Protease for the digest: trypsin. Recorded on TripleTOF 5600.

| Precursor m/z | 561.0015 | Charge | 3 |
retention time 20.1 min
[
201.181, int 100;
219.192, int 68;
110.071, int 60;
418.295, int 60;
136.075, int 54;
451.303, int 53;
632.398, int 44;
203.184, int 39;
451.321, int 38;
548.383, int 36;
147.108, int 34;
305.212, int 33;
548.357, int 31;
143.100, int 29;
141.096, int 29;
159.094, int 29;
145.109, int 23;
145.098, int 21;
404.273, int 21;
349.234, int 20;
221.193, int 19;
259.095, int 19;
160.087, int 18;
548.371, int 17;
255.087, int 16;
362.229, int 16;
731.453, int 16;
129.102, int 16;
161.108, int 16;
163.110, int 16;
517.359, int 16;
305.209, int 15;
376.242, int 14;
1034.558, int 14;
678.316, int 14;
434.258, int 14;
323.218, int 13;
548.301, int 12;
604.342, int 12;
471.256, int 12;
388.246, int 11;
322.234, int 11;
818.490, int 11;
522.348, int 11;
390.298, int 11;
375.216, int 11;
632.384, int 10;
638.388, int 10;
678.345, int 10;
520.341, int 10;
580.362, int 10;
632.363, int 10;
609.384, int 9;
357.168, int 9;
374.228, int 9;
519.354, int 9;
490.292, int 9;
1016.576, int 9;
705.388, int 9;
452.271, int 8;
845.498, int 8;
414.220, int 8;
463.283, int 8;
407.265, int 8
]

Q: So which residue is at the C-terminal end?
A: K, lysine.

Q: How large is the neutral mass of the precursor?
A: Subtract 1.00728 from the m/z and multiply the result by 3: 1679.983 Da.

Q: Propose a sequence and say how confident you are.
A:
* (itraq8)-LVDVSSEVPK(itraq8)	99%

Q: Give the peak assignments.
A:
451.321,y1
548.371,y2
632.363,y9²⁺
418.295,b1
517.359,b2
632.398,b3
731.453,b4
818.490,b5
1034.558,b7
845.498,y5-H2O
1016.576,b7-H2O
390.298,a1
305.212,intact tag

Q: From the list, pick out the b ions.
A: b1, b2, b3, b4, b5 and b7.

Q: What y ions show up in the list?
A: y1, y2 and y9.